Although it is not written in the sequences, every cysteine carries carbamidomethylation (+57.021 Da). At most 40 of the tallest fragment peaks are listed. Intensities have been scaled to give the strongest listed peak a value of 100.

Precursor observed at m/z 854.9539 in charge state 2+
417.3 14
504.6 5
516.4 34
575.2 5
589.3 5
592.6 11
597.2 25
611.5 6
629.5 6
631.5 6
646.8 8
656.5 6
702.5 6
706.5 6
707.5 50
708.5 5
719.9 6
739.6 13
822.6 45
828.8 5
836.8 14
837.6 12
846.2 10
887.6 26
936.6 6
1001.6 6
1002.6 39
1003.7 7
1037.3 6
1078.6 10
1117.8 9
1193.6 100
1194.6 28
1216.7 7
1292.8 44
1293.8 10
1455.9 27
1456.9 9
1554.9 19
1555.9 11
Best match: LR[Label:13C(6)15N(4)]NVVDDNAADVYVK[Label:13C(6)15N(2)]
Reliability: 0.99
Mass error: +1.3 ppm; Matched intensity: 83%; Cleavages seen: 11 of 14; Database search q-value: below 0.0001; From protein: Cysteine synthase (cysK, P63870); Location: 21-35; Species: Staphylococcus aureus; Precursor neutral mass: 1707.893 Da
Peak labels:
417.3: y3
504.6: b9 2+
516.4: y4
592.6: b5
631.5: y5
646.8: b12 2+
702.5: y6
706.5: y13-H2O 2+
707.5: b6
708.5: b6 isotope
822.6: b7
846.2: precursor-H2O 2+
887.6: y8
936.6: b8
1002.6: y9
1003.7: y9 isotope
1078.6: b10
1117.8: y10
1193.6: b11
1194.6: b11 isotope
1216.7: y11
1292.8: b12
1293.8: b12 isotope
1455.9: b13
1456.9: b13 isotope
1554.9: b14
1555.9: b14 isotope

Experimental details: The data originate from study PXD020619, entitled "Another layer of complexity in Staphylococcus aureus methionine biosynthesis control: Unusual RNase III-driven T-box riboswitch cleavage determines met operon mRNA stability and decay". Sample origin: Staphylococcus aureus subsp. aureus str. Newman. Experimental condition: strain: Newman; material: cells; medium: chemically defined medium without methionine; treatment: methionine addition after methionine deprivation; dose: 10 mM methionine. The enzyme used for digestion was trypsin. Fragment masses are of low resolution, good to about 0.5 m/z.